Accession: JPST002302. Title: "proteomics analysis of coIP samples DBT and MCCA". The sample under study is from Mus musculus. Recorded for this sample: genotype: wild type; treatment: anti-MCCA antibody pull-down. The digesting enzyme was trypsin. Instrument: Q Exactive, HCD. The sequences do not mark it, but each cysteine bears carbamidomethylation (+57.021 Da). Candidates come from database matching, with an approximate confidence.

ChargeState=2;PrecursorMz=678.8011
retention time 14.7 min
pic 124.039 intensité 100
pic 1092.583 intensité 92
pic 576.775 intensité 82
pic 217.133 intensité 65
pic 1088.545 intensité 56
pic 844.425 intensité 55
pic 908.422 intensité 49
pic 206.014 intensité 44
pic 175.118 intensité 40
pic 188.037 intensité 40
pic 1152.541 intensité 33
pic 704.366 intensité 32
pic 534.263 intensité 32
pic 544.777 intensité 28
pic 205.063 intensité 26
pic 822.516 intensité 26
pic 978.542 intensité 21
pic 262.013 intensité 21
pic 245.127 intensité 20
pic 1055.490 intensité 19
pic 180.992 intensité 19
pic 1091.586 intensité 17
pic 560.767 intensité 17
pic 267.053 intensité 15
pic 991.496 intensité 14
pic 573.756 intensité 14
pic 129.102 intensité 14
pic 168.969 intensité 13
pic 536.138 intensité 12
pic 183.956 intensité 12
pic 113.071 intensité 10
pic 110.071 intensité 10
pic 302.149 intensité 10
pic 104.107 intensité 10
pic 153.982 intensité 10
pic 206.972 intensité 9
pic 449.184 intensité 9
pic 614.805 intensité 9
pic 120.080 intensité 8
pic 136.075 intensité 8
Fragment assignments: 576.775: y11²⁺, 1088.545: y11-CH4SO, 844.425: y9-CH4SO, 908.422: y9, 175.118: y1, 1152.541: y11, 704.366: y7, 534.263: y5, 544.777: y11-CH4SO²⁺, 205.063: b2, 1055.490: y10, 991.496: y10-CH4SO, 302.149: int. PFG, 449.184: b4, 120.080: imm F
Putative IDs:
1) GM[Oxidation]PFGM[Oxidation]GLGNTSR | 99%
Theoretical neutral mass: 1355.5962 Da; Matched intensity: 44%; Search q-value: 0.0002; Taxon: Mus musculus; Order not shown by the fragments: G1-M2, G5-M6, G7-L8, G9-S12